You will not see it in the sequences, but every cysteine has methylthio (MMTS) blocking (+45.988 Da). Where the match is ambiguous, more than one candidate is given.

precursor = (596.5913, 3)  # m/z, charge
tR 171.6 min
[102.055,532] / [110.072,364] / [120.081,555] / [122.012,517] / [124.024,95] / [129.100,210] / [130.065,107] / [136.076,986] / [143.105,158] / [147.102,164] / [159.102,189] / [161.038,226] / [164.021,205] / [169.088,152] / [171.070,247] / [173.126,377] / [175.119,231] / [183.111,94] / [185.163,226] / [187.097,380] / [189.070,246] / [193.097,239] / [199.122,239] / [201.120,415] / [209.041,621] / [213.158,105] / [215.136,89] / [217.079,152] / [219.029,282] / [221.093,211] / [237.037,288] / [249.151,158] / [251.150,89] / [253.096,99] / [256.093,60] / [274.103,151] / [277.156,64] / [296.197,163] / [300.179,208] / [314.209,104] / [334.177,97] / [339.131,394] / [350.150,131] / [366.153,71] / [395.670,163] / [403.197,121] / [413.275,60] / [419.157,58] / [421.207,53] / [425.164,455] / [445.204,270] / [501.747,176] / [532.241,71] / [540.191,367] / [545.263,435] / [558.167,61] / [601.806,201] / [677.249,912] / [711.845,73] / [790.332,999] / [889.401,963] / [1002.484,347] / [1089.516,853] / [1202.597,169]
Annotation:
175.119	y1+ +R
425.164	y3+ +TC
540.191	y4+ +D
677.249	y5+ +H
339.131	y5++
790.332	y6+ +I
395.670	y6++
889.401	y7+ +V
445.204	y7++
1002.484	y8+ +I
501.747	y8++
1089.516	y9+ +S
545.263	y9++
1202.597	y10+ +L
601.806	y10++
711.845	y12++ +GY
237.037	b2+ +CS
219.029	b2-H2O+
209.041	a2+
185.163	int IV-CO
193.097	int GY-CO
213.158	int IV
221.093	int GY
251.150	int IH
256.093	int SEG-H2O
274.103	int SEG
277.156	int YL
296.197	int LSI-H2O
314.209	int LSI
334.177	int GYL
413.275	int LSIV
421.207	int GYLS
102.055	immonium E
110.072	immonium H
136.076	immonium Y
Proposed peptide: CSEGYLSIVIHDTCR (0.99)
Calculated mass: 1786.7511 Da
Explained intensity: 67%
Bonds covered: 11 of 14
Measured neutral mass: 1786.752 Da
Residues whose order the peaks leave open: C1-S2, G4-Y5, T13-C14

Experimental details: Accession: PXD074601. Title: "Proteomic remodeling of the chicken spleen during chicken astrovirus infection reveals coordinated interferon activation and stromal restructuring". Origin (species): Gallus gallus. The sample: strain: specific-pathogen-free White Leghorn; material: spleen; time: 4 days post-infection. Protease: trypsin. Run on Q Exactive.